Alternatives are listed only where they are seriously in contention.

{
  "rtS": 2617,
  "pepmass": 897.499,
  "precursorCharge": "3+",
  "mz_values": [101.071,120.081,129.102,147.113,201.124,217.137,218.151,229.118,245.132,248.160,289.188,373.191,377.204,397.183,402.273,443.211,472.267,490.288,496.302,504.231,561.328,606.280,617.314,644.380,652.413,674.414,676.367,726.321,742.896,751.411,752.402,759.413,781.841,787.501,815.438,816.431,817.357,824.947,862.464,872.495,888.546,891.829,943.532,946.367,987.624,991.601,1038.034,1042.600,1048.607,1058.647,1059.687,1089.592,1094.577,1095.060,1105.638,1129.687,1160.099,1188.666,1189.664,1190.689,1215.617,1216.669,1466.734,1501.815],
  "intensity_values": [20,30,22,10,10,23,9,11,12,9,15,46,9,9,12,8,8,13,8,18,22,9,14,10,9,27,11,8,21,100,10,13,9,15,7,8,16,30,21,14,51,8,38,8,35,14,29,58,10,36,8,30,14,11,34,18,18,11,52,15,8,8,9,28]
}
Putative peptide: KMSALLDLAVFPGNQGGPLEHIIAAK, 0.99
Modified residues: none
Intensity explained: 51%
Cleavages seen: 14 of 25
Protein: Serine hydroxymethyltransferase (glyA, F0R9X8)
Residues: 253-278
Annotation:
101.071 → imm Q
120.081 → imm F
129.102 → y1-H2O
147.113 → y1
201.124 → y2-NH3
218.151 → y2
229.118 → internal LD
289.188 → y3
397.183 → internal PGNQ
402.273 → y4
472.267 → b9²⁺
496.302 → y9²⁺
644.380 → b6
652.413 → y6
742.896 → y15-NH3²⁺
751.411 → y15²⁺
759.413 → b7
816.431 → y16-NH3²⁺
824.947 → y16²⁺
872.495 → b8
891.829 → p-NH3³⁺
943.532 → b9
991.601 → y9
1042.600 → b10
1048.607 → y10
1105.638 → y11
1189.664 → b11
1216.669 → y12-NH3
1501.815 → y15
Looks chimeric with: MLQMLGDSKEDADQAAVTILALETK/3 at m/z 897.79, with b2 245.132, y2 248.160, b3 373.191, y3 377.204, y4 490.288, b4 504.231, y5 561.328, b5 617.314, y6 674.414, y8 888.546, y10 1058.647, y11 1129.687

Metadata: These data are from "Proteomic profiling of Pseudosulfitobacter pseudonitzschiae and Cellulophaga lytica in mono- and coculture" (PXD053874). Species listed for the study: Cellulophaga lytica and Pseudosulfitobacter pseudonitzschiae. Sample details: material: cells from agar colonies; medium: RMAR agar (1.2% agar). Peptides were generated by digestion with trypsin. Spectra from Orbitrap Exploris 480, fragmentation method HCD.